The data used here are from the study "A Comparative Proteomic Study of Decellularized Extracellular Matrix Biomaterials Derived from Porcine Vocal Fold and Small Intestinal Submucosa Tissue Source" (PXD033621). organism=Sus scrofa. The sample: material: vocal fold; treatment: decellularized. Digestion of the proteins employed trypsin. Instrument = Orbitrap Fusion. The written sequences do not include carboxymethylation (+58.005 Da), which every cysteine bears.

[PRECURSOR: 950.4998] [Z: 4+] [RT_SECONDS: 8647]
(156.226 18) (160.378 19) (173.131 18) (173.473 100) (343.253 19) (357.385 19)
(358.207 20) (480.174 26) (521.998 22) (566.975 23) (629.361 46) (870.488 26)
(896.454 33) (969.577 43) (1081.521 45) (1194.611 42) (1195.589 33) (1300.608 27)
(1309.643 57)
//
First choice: KPSPEELDQGIDPESPLFQAILDNPVVQLGLTNPK, about even, 60%
What each peak is:
ion	m/z
y3	358.207
y6	629.361
y8	870.488
b8	896.454
y9	969.577
b10	1081.521
b11	1194.611
b12	1309.643